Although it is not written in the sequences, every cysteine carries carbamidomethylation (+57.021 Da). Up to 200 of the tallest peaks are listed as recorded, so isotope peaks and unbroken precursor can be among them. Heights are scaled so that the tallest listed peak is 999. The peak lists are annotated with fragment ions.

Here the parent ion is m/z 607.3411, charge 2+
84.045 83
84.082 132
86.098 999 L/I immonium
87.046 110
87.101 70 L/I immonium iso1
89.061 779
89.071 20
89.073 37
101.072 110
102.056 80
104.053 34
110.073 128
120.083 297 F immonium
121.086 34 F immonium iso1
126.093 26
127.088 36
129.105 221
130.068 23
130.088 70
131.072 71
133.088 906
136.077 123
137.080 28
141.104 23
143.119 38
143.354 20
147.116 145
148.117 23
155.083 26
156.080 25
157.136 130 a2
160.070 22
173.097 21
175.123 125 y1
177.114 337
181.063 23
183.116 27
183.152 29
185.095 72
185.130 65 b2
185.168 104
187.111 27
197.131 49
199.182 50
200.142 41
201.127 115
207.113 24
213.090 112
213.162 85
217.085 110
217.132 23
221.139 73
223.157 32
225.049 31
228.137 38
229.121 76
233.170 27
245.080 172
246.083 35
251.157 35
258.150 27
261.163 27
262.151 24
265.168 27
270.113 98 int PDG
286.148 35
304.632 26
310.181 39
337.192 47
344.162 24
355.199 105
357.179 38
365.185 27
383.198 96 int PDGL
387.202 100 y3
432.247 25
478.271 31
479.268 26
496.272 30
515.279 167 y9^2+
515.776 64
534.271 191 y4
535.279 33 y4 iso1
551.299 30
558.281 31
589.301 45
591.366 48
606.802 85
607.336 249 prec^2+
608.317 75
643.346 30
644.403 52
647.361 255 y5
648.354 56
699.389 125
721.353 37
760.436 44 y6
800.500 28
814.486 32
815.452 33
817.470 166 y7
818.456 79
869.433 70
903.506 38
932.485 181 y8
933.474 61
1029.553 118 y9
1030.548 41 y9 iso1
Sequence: LAPDGLIFPDR
Estimated probability: 99%
Other contenders: nothing close
Mods: none | Elemental formula: C56H88N14O16 | Intensity explained: 34% | Cleavages seen: 8 of 10 | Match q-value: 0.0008 | From protein: Protein arginine N-methyltransferase 1 (PRMT1, Q99873) | Position in protein: 185-195 | Termini: one end was not made by the enzyme | Residues whose order the peaks leave open: L1-A2, P9-D10

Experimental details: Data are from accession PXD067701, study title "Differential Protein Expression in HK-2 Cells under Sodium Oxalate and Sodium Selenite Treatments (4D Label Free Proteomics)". Sample: Homo sapiens. Protease used: trypsin. The mass spectrometer used was Q Exactive, with HCD as the fragmentation method.